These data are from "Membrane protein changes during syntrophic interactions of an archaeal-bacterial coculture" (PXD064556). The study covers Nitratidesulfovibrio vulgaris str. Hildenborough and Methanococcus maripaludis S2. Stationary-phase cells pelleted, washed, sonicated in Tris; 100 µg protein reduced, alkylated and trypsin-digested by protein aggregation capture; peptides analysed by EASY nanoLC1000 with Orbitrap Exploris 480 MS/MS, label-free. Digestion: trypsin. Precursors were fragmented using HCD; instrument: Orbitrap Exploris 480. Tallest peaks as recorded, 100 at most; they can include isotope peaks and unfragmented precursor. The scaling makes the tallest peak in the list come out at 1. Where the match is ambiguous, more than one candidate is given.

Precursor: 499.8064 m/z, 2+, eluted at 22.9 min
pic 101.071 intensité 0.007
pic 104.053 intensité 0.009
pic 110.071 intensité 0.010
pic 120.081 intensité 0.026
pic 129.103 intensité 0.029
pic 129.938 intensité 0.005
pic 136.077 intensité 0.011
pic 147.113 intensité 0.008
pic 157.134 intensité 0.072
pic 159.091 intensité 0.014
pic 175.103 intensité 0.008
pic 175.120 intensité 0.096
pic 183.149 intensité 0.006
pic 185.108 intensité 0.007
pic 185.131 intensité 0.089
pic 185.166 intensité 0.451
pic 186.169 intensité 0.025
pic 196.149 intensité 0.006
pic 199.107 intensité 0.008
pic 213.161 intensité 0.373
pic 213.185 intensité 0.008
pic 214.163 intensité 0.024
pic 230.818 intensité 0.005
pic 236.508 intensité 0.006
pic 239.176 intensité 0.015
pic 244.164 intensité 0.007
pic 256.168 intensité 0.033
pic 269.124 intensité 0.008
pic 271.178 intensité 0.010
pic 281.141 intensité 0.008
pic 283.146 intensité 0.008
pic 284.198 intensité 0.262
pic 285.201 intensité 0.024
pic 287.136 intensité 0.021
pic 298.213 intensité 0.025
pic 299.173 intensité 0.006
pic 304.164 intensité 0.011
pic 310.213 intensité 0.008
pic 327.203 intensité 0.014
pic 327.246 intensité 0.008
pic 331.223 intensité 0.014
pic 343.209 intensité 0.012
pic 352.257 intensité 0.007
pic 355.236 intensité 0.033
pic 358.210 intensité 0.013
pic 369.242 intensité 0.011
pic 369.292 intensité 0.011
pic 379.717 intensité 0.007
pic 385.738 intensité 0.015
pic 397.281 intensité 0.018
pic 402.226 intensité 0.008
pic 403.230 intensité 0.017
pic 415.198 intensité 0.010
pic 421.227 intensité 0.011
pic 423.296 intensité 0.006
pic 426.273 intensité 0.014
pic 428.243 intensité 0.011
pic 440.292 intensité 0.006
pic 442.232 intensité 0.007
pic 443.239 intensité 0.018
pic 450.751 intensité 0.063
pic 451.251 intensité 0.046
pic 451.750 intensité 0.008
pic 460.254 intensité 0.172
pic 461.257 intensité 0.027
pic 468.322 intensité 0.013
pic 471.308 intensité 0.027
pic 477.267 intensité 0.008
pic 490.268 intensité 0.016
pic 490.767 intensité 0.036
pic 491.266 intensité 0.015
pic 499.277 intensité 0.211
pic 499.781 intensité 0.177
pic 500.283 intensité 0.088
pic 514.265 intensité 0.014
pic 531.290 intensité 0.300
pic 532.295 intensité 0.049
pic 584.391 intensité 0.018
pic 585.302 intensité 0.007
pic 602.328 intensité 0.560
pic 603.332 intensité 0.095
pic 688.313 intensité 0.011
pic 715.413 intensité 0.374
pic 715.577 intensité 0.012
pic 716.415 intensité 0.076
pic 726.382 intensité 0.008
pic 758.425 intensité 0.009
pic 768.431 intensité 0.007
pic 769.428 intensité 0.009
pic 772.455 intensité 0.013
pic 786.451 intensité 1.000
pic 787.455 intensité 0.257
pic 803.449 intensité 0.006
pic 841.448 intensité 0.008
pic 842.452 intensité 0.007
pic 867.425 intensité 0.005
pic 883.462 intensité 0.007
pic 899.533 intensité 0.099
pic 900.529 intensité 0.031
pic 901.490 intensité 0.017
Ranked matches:
1. VLALAAGVER [secure]
Mods: none
Mass error: +6.2 ppm
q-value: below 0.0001
Source protein: P-type Zn(2+) transporter (DVU_2800, Q727Q5)
Protein's organism: Nitratidesulfovibrio vulgaris
Neutral mass: 997.598 Da
Ions assigned: y8 786.451, y6 602.328, a2 185.166, y7 715.413, b2 213.161, y5 531.290, b3 284.198, y8 13C 787.455, y4 460.254, y9 899.533, y1 175.120, y6 13C 603.332, int(LA) 185.131, y7 13C 716.415, int(LA-CO) 157.134, y5 13C 532.295, int(ALA) 256.168, y9 13C 900.529, y4 13C 461.257, int(LAL) 298.213, a2 13C 186.169, b3 13C 285.201, b2 13C 214.163, y2-NH3 287.136, b4 397.281, y3 403.230, y5-NH3 514.265, int(ALAA) 327.203, y7(2+) 358.210, b5 468.322, y2 304.164, y8-NH3 769.428, y6-NH3 585.302, int(AAGV) 299.173